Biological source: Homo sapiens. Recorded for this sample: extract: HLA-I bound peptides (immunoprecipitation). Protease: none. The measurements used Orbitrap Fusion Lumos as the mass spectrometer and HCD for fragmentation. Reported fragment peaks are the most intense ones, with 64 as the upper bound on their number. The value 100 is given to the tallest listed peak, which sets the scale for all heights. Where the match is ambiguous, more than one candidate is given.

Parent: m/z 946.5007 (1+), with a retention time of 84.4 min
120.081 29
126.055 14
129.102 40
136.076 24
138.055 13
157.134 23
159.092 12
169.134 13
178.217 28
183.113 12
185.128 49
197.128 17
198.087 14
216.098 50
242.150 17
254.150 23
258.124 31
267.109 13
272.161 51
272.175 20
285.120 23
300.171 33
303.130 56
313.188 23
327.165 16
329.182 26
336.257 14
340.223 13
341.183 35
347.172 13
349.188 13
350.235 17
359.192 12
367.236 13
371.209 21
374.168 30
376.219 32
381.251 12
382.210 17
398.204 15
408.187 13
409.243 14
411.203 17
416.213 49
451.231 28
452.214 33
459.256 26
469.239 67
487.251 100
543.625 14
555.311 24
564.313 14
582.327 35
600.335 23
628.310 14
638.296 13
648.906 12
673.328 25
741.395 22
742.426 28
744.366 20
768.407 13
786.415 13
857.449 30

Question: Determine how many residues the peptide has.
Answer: 9 amino acid residues.

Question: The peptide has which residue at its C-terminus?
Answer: Alanine (A).

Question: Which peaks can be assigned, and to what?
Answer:
y3	347.172
b2	185.128
b3	272.161
b4	359.192
b5	487.251
b6	600.335
b7	786.415
b8	857.449
y7-H2O	744.366
b4-H2O	341.183
b5-H2O	469.239
b6-H2O	582.327
b7-H2O	768.407
a2	157.134
a5	459.256
SSQ-H2O internal	285.120
SSQ internal	303.130
SQI internal	329.182
IWA internal	371.209
LSSQ internal	416.213
imm(W)	159.092

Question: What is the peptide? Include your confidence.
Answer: ALSSQIWAA - 0.99

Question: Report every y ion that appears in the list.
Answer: y3.